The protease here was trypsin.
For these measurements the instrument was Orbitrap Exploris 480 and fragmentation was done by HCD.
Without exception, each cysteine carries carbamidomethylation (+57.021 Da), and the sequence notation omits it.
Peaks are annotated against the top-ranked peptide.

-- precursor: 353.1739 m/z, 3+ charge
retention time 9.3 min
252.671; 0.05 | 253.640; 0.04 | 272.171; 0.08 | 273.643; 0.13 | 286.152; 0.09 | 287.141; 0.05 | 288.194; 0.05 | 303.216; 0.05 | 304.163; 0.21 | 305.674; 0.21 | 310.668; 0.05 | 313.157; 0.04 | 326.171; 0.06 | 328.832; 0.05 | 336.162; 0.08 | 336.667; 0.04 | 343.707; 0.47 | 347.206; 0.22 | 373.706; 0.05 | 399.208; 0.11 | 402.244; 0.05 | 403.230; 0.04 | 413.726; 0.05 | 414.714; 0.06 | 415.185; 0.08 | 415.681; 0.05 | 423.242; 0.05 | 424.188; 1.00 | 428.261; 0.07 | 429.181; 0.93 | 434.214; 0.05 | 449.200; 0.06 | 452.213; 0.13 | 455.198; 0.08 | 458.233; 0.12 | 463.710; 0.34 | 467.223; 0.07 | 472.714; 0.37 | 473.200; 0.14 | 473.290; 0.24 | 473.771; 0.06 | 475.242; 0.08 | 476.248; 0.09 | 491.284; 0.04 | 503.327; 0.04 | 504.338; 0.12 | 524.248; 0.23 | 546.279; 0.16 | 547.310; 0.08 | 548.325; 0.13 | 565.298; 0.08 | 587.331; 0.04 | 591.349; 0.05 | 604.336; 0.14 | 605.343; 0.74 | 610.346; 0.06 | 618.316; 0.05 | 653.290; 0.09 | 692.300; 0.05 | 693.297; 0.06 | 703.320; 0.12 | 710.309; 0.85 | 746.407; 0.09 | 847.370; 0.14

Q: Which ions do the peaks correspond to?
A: 304.163 y_2 +ER | 467.223 y_3 +Y | 524.248 y_4 +G | 653.290 y_5 +E | 710.309 y_6 +G | 847.370 y_7 +H | 424.188 y_7 2+ | 472.714 y_8 2+ +P | 286.152 y_2-H2O | 692.300 y_6-H2O | 415.185 y_7-H2O 2+ | 415.681 y_7-NH3 2+ | 463.710 y_8-H2O 2+ | 287.141 b_6-H2O 2+

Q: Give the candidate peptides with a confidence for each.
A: {"LPHGEGYER": 0.99}

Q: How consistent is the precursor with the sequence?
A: By calculation the m/z is 353.1736, which means an error of +1.0 ppm.

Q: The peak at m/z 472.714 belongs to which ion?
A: The peak at m/z 472.714 is y_8 2+: the last 8 residues (PHGEGYER), charge 2+.

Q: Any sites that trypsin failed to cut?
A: None present.